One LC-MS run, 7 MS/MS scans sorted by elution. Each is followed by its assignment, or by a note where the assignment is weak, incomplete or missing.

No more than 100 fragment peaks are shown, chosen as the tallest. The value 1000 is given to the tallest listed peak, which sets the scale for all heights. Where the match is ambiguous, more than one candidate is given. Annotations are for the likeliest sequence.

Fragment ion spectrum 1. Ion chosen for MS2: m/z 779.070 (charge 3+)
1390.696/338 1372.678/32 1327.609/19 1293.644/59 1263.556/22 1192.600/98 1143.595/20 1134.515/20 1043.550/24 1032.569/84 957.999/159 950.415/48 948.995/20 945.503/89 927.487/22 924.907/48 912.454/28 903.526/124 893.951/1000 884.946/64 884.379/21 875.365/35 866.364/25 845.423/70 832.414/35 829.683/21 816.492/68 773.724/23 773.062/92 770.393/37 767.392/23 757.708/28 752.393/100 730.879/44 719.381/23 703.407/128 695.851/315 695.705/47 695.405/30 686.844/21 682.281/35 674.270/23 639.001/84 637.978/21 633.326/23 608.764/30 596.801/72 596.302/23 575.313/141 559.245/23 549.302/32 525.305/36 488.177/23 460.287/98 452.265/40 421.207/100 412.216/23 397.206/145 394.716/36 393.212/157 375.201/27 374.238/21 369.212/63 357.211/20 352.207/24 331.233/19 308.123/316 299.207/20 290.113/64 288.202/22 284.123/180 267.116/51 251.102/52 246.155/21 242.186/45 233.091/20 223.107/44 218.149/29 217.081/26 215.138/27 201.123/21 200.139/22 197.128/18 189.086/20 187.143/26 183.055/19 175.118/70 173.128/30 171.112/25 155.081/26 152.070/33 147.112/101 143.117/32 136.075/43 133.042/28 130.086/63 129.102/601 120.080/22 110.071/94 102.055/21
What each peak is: no ion series assigned
Putative IDs: unknown

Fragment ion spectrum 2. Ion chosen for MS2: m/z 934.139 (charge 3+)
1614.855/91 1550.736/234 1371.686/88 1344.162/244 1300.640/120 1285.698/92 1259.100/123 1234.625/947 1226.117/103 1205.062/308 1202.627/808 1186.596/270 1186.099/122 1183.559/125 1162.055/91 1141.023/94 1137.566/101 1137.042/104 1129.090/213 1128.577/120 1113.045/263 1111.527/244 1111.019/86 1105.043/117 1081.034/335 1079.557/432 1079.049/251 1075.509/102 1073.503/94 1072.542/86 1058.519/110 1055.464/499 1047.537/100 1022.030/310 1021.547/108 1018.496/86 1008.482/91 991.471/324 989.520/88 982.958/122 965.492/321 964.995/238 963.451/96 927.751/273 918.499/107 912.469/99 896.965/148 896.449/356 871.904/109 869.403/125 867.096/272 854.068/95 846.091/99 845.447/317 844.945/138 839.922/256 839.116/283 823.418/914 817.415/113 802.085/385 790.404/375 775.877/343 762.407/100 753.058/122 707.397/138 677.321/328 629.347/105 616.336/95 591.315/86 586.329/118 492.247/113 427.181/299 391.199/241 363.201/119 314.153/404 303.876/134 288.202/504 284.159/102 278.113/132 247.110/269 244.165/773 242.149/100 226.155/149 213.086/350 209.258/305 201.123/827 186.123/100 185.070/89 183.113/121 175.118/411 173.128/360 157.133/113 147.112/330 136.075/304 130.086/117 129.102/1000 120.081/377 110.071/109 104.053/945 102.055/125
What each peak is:
ion	m/z
y1	147.112
y2	244.165
y3	391.199
y4	492.247
y5	591.315
y7	869.403
y9	1055.464
y10	1183.559
y14	1550.736
y14(2+)	775.877
y15(2+)	839.922
y17(2+)	964.995
y18(2+)	1021.547
y19(2+)	1079.049
y20(2+)	1128.577
y21(2+)	1186.099
y22(2+)	1234.625
y22(3+)	823.418
y23(3+)	867.096
b2	201.123
b9	1008.482
b19(2+)	1047.537
b20(2+)	1105.043
y1-H2O	129.102
y1-NH3	130.086
y2-H2O	226.155
y9-CH4SO	991.471
y22-CH4SO(2+)	1202.627
y22-NH3(2+)	1226.117
b2-H2O	183.113
b3-H2O	314.153
a2	173.128
prec-CH4SO(3+)	912.469
PDVD internal	427.181
PDVDLH internal	677.321
imm. E	102.055
imm. M	104.053
imm. H	110.071
imm. Y	136.075
y17(2+)+i	965.492
y19(2+)+i	1079.557
y21(2+)+i	1186.596
Putative IDs: {"ISMPDVDLHLKGPNVKGEYDVTM[Oxidation]PK isolated at M+1": "confident, 99%"}
Share of listed intensity explained: 57%; Residues whose order the peaks leave open: I1-S2, G12-V15, G17-E18

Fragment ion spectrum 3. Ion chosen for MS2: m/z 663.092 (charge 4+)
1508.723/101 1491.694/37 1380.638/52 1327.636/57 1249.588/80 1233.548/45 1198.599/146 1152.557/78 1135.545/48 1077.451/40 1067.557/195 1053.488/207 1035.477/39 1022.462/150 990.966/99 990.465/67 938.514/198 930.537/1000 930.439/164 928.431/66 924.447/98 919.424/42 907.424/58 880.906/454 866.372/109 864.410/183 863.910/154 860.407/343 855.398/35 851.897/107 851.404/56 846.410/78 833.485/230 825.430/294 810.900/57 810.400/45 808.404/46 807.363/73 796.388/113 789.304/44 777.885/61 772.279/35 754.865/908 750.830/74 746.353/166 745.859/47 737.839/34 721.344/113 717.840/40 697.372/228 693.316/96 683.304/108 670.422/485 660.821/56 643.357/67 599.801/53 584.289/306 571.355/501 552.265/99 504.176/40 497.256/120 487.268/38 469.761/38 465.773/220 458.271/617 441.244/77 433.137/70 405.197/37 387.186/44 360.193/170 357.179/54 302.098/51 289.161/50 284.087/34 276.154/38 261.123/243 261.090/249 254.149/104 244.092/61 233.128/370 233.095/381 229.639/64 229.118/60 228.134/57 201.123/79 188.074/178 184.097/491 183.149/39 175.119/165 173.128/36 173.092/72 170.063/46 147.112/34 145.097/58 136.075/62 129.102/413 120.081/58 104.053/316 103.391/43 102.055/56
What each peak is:
ion	m/z
y1	175.119
y4	458.271
y4(2+)	229.639
y5	571.355
y6	670.422
y7	833.485
y8	930.537
y8(2+)	465.773
b4	487.268
b6	643.357
b12(2+)	660.821
b13(2+)	717.840
b14	1491.694
b14(2+)	746.353
b15(2+)	860.407
b17(2+)	990.465
y4-NH3	441.244
b14-NH3(2+)	737.839
b15-H2O(2+)	851.404
b15-NH3(2+)	851.897
VGA internal	228.134
PYV internal	360.193
imm. M	104.053
imm. Y	136.075
b17(2+)+i	990.966
Putative IDs: {"KMNLGVGAYRDDNGK[Succinyl]PYVLPSVR": "fairly confident, 90%"}
Share of listed intensity explained: 35%; Residues whose order the peaks leave open: K1-L4, G5-V6, G7-D12, P20-V22

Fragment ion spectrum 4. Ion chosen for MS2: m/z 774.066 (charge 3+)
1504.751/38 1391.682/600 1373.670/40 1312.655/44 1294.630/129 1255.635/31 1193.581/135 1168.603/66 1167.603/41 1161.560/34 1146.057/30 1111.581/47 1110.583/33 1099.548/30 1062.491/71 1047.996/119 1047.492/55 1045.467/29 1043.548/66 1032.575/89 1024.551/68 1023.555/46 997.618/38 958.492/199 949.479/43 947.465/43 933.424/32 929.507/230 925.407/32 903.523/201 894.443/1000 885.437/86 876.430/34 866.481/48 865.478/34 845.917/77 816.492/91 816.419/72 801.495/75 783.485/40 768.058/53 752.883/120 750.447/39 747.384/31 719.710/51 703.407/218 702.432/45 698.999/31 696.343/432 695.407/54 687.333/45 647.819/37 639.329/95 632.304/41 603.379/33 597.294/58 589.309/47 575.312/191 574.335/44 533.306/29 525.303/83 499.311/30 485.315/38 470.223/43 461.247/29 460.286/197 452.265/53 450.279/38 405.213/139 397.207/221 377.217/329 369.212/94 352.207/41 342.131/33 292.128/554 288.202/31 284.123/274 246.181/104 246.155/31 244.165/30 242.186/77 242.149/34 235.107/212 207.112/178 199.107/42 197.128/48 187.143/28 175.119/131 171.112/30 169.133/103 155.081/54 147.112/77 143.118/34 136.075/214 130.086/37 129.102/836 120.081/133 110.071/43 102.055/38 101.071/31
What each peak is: no ion series assigned
Putative IDs: unknown

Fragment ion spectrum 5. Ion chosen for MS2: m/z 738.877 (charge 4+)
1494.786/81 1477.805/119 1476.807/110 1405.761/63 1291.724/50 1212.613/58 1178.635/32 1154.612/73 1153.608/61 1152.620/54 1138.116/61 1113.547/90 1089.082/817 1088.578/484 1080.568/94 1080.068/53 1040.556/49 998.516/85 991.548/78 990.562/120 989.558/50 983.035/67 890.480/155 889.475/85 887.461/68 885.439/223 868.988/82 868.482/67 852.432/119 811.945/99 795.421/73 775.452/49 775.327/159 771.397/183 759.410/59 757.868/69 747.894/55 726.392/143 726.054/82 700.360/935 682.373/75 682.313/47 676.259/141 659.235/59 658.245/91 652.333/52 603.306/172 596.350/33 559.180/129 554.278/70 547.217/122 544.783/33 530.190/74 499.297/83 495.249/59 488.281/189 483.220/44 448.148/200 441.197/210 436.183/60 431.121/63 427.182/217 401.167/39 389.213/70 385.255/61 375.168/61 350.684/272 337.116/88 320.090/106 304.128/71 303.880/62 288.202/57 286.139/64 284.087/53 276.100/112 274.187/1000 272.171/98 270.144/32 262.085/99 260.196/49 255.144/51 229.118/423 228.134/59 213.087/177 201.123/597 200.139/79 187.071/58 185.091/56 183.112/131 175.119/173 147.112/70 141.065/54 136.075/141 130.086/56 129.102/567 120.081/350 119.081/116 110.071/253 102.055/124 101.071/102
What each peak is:
ion	m/z
y1	175.119
y2	274.187
y3	389.213
y4	488.281
y5	603.306
y6	700.360
y6(2+)	350.684
y7	771.397
y8	885.439
y9	998.516
y10	1113.547
y11	1212.613
y14	1494.786
y14(2+)	747.894
y15(2+)	811.945
y16(2+)	868.482
y20(2+)	1088.578
y20(3+)	726.054
y21(2+)	1138.116
b2	229.118
b3	286.139
b4	401.167
b6	676.259
b7	775.327
y20-NH3(2+)	1080.068
b5-H2O	530.190
b6-H2O	658.245
b6-NH3	659.235
a2	201.123
PD-CO internal	185.091
EG internal	187.071
QV-CO internal	200.139
PD internal	213.087
QV internal	228.134
M[Oxidation]Q internal	276.100
GDM[Oxidation] internal	320.090
M[Oxidation]QV internal	375.168
PDVD internal	427.182
PDLD internal	441.197
GDM[Oxidation]Q internal	448.148
PDLDI internal	554.278
PDLDIK internal	682.373
imm. Q	101.071
imm. E	102.055
y20(3+)+i	726.392
y16(2+)+i	868.988
y20-NH3(2+)+i	1080.568
y20(2+)+i	1089.082
Putative IDs: {"VEGDM[Oxidation]QVPDLDIKGPKVDINAPDVDVR isolated at M+2": "confident, 99%"}
Share of listed intensity explained: 65%; Residues whose order the peaks leave open: V1-E2, M5-Q6, P8-D11, G14-K16

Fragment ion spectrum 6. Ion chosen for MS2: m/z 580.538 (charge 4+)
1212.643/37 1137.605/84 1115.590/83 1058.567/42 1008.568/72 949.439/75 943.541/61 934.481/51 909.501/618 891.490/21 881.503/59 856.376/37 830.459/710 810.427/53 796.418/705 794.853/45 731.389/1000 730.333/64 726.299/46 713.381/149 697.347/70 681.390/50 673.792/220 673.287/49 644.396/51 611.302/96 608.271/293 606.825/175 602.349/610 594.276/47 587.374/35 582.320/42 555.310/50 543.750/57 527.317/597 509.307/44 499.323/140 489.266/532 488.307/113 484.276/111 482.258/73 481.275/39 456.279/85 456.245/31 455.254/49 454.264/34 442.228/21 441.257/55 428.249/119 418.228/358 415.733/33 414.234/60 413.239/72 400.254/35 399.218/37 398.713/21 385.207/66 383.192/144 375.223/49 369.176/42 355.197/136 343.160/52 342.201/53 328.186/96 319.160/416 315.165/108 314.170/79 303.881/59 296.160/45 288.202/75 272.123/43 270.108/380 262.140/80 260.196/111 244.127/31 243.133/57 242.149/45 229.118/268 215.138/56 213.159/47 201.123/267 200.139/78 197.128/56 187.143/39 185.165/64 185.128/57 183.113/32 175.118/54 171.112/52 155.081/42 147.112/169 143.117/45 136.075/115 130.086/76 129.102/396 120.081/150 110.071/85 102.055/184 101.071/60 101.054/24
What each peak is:
ion	m/z
y1	147.112
y2	260.196
y3	375.223
y4	488.307
y5	587.374
y6	644.396
b6	673.287
b8	949.439
b9(2+)	543.750
b10(2+)	608.271
b11(2+)	673.792
b12(2+)	730.333
b13(2+)	794.853
y1-H2O	129.102
y1-NH3	130.086
imm. E	102.055
imm. H	110.071
imm. Y	136.075
Putative IDs: {"TREGNDLYHEMIESGVIN[Deamidated]LK": "fairly confident, 90%"}
Share of listed intensity explained: 17%; Residues whose order the peaks leave open: T1-D6, L7-Y8

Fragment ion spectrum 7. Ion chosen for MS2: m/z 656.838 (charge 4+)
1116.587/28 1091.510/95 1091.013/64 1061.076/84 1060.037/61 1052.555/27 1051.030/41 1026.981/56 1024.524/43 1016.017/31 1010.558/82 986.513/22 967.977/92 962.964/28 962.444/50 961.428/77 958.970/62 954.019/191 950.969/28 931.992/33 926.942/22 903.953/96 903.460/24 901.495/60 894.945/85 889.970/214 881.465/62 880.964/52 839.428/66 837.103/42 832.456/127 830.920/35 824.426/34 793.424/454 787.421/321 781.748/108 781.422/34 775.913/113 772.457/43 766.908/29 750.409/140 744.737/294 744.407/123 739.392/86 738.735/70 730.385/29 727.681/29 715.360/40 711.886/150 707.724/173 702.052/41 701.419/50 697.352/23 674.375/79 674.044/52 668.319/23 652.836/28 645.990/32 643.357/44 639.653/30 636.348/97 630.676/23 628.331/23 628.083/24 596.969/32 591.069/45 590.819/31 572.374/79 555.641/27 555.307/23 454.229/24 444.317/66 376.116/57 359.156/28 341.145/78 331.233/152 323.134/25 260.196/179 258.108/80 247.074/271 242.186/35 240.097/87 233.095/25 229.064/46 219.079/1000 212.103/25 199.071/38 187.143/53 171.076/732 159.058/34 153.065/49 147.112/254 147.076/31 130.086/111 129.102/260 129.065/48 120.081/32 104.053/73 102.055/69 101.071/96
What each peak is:
ion	m/z
y1	147.112
y2	260.196
y3	331.233
y4	444.317
y5	572.374
y6	701.419
y7	772.457
y8	901.495
y11(2+)	643.357
y12(2+)	711.886
y13(2+)	775.913
y14(2+)	832.456
y14(3+)	555.307
y15(2+)	889.970
y16(2+)	954.019
y16(3+)	636.348
y17(2+)	1010.558
y17(3+)	674.044
y18(2+)	1061.076
y18(3+)	707.724
y19(3+)	750.409
y20(3+)	793.424
y21(3+)	837.103
y21(4+)	628.083
b2	247.074
b3	376.116
b8	961.428
b15(2+)	926.942
b17(2+)	1026.981
b18(2+)	1091.013
b18(3+)	727.681
y1-H2O	129.102
y1-NH3	130.086
y2-H2O	242.186
y13-H2O(2+)	766.908
y15-H2O(2+)	880.964
y15-NH3(2+)	881.465
b2-H2O	229.064
a2	219.079
EQ-H2O internal	240.097
EQ internal	258.108
EQT-H2O internal	341.145
EQT internal	359.156
imm. Q	101.071
imm. E	102.055
imm. M	104.053
y14(3+)+i	555.641
y21(4+)+i	628.331
y17(3+)+i	674.375
b18(2+)+i	1091.510
Putative IDs: {"N[Deamidated]MEQTIKDLQHRLDEAEQIALK": "confident, 98%"}
Share of listed intensity explained: 63%; Residues whose order the peaks leave open: R12-D14

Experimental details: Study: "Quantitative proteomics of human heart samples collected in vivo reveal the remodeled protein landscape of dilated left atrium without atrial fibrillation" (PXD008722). Organism(s): Homo sapiens. Deep label-free proteomics of cardiac biopsies taken during mitral valve surgery from patients with mitral valve regurgitation and dilated left atrium but no atrial fibrillation, comparing right atrium, left atrium and left ventricle. These runs cover only right atrial biopsies from three individuals, each pre-fractionated into 12 high-pH fractions. Conditions of this sample: material: right atrium biopsy; clinical group: mitral valve regurgitation; fraction: 12. Peptides were produced with trypsin as the protease. Fragmentation: HCD; instrument: Q Exactive.